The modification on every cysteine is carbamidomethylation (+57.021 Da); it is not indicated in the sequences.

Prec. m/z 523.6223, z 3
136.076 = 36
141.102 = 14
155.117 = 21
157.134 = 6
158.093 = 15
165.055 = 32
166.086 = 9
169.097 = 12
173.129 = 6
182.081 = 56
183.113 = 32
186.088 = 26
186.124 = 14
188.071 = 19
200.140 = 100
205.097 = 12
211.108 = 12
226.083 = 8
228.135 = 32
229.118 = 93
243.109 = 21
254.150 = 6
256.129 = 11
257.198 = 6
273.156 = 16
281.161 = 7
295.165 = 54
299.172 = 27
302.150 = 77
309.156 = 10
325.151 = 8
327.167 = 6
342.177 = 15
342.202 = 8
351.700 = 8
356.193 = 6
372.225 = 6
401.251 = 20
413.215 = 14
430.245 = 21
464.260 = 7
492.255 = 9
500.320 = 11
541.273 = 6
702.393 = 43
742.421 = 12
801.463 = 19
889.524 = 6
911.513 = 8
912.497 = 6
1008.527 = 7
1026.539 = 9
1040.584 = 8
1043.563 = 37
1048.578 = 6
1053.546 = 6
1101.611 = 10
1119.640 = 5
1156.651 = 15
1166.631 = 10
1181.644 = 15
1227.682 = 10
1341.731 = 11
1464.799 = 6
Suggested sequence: NLNAINQVSGKKPW
Confidence in the match: confident
Also possible: -
Calculated monoisotopic mass: 1567.8471 Da
Mass error: -1.3 ppm
Cleavages seen: 9 of 13
Protein match: Fructose-bisphosphate aldolase 1 (aldo-1, P54216)
Location: 285-298
Protein's organism: Caenorhabditis elegans
Order taken from the database: N1-L2, N6-Q7, S9-K11
Annotation:
m/z 200.140: a2
m/z 302.150: y2
m/z 702.393: y6
m/z 1043.563: y9
m/z 228.135: b2
m/z 299.172: int LNA
m/z 430.245: y3
m/z 401.251: int SGKK
m/z 801.463: y7
m/z 273.156: int SGK
m/z 342.177: b3
m/z 1156.651: y10
m/z 413.215: b4
m/z 211.108: b2-NH3
m/z 205.097: y1
m/z 1341.731: y12
m/z 1227.682: y11
m/z 1026.539: y9-NH3
m/z 325.151: b3-NH3
m/z 351.700: y6++
m/z 911.513: y8-H2O
m/z 356.193: int INQ
m/z 372.225: int VSGK
m/z 912.497: y8-NH3

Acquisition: Organism: Caenorhabditis elegans. Sample conditions: strain: syp-4::ha(ie29); gfp::cosa-1(meIs8); genotype: HA-tagged SYP-4, GFP-tagged COSA-1; material: meiotic nuclei from germline; time: young adult (48 hours after L1); medium: peptone-enriched nematode growth medium with E. coli OP50; treatment: bait: anti-HA antibody (SYP-4::HA); extract: anti-HA immunoprecipitation, in-gel digestion. Enzyme: chymotrypsin.